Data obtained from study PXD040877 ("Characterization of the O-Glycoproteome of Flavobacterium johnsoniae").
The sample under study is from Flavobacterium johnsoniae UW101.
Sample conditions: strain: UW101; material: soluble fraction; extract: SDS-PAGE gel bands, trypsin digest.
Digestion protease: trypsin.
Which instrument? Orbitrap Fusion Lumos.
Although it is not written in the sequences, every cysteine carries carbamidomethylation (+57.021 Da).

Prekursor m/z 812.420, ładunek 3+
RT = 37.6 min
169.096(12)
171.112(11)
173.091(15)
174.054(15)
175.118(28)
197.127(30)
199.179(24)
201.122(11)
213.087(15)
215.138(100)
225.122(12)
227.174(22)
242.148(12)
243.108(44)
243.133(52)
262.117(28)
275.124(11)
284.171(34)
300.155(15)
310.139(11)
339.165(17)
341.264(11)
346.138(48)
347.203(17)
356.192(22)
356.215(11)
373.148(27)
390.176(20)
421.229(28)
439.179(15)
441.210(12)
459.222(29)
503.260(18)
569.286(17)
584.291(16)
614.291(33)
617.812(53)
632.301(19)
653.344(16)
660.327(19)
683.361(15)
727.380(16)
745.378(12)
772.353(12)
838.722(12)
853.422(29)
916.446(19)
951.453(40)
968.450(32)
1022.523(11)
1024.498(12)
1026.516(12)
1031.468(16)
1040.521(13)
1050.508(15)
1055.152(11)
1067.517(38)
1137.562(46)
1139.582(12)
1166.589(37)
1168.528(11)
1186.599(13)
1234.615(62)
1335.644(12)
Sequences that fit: {"EIFNQIILETPPDEIVYHHK": 0.99}
Matched intensity: 43%
Backbone bonds with an ion: 10 of 19
Protein match: Uncharacterized protein (Fjoh_1526, A5FJR0)
Species: Flavobacterium johnsoniae
Measured neutral mass: 2434.238 Da
Residues whose order the peaks leave open: E1-I2, F3-Q5, I7-T10, D13-I15, H19-K20
What each peak is:
169.096(12) <?>
171.112(11) <?>
173.091(15) <?>
174.054(15) <?>
175.118(28) <?>
197.127(30) <?>
199.179(24) <?>
201.122(11) <?>
213.087(15) <?>
215.138(100) <a2>
225.122(12) <b2-18>
227.174(22) <?>
242.148(12) <?>
243.108(44) <?>
243.133(52) <b2>
262.117(28) <?>
275.124(11) <?>
284.171(34) <y2>
300.155(15) <?>
310.139(11) <internal PPD>
339.165(17) <?>
341.264(11) <?>
346.138(48) <?>
347.203(17) <?>
356.192(22) <internal NQI>
356.215(11) <internal ILE>
373.148(27) <?>
390.176(20) <internal FNQ>
421.229(28) <y3>
439.179(15) <internal PPDE>
441.210(12) <?>
459.222(29) <?>
503.260(18) <internal IFNQ>
569.286(17) <y9^2>
584.291(16) <y4>
614.291(33) <b5-18>
617.812(53) <y10^2>
632.301(19) <b5>
653.344(16) <?>
660.327(19) <?>
683.361(15) <y5>
727.380(16) <b6-18>
745.378(12) <b6>
772.353(12) <?>
838.722(12) <?>
853.422(29) <?>
916.446(19) <?>
951.453(40) <?>
968.450(32) <?>
1022.523(11) <?>
1024.498(12) <?>
1026.516(12) <?>
1031.468(16) <?>
1040.521(13) <y8>
1050.508(15) <?>
1055.152(11) <?>
1067.517(38) <?>
1137.562(46) <y9>
1139.582(12) <?>
1166.589(37) <?>
1168.528(11) <?>
1186.599(13) <?>
1234.615(62) <y10>
1335.644(12) <?>